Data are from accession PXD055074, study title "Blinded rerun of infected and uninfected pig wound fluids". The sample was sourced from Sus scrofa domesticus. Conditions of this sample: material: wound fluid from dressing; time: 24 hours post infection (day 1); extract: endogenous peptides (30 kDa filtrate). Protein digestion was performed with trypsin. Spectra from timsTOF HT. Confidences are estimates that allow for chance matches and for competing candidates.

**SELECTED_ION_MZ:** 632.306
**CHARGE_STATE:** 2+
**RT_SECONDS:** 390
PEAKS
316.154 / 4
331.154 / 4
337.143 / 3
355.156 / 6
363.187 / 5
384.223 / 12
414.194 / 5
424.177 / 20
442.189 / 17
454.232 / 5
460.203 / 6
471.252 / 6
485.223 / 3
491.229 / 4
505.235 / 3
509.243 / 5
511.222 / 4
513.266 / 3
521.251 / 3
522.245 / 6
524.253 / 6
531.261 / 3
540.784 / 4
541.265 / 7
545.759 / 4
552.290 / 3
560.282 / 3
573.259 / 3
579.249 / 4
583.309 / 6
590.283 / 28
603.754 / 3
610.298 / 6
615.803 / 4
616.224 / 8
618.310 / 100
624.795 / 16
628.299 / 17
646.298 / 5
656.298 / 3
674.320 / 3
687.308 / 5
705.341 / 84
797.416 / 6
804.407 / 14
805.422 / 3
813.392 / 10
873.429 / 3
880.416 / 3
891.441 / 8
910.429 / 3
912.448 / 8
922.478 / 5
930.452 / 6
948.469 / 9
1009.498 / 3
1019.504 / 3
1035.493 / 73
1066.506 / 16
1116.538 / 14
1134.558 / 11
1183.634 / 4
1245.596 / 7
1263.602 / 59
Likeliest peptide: EVSGSVSPGTKSE
Estimated confidence: 0.99
Other possibilities: nothing close
PTMs: none
Molecular formula: C51H86N14O23
Matched intensity: 66%
Precursor neutral mass: 1262.597 Da
Residues whose order the peaks leave open: G9-T10, K11-S12
Peaks accounted for:
ion	m/z
b3	316.154
b4-H2O	355.156
y3	363.187
int. PGTK	384.223
b5-H2O	442.189
b5	460.203
int. PGTKS	471.252
y11-H2O^2	509.243
y5	521.251
b6-H2O	541.265
y6	618.310
b7-H2O	628.299
b7	646.298
y7	705.341
y8	804.407
y9-H2O	873.429
y9	891.441
y10-H2O	930.452
y10	948.469
y11	1035.493
b12	1116.538
y12	1134.558
precursor	1263.602